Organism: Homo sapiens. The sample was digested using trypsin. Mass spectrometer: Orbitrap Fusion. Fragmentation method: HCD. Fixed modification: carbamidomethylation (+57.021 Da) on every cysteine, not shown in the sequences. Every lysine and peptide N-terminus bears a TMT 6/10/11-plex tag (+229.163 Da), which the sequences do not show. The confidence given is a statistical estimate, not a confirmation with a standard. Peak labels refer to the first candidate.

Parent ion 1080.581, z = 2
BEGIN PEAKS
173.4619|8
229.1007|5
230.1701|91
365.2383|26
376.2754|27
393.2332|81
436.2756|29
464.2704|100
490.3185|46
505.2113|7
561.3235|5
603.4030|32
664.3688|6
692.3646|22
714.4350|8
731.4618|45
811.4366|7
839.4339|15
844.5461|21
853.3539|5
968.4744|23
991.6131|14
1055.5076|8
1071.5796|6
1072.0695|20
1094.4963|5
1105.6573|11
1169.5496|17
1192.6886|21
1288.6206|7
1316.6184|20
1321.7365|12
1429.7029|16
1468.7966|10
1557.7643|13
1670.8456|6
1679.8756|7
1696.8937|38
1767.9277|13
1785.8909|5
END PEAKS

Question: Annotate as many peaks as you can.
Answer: y1 +K (376.2754); y2 +N (490.3185); y3 +I (603.4030); y4 +Q (731.4618); y5 +I (844.5461); y6 +F (991.6131); y7 +N (1105.6573); y8 +S (1192.6886); y9 +E (1321.7365); y10 +F (1468.7966); y12 +PM (1696.8937); y13 +A (1767.9277); b1 +Y (393.2332); b2 +A (464.2704); b3 +P (561.3235); b4 +M (692.3646); b5 +F (839.4339); b6 +E (968.4744); b7 +S (1055.5076); b8 +N (1169.5496); b9 +F (1316.6184); b10 +I (1429.7029); b11 +Q (1557.7643); b12 +I (1670.8456); y4-NH3 (714.4350); y12-NH3 (1679.8756); a1 (365.2383); a2 (436.2756); a4 (664.3688); a5 (811.4366); a9 (1288.6206); precursor-H2O++ (1071.5796); precursor-NH3++ (1072.0695); int. PM (229.1007); int. PMFE (505.2113); whole tag (230.1701)

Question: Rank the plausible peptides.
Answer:
* YAPMFESNFIQINK: very strong

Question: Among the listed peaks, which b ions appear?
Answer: b1, b2, b3, b4, b5, b6, b7, b8, b9, b10, b11 and b12.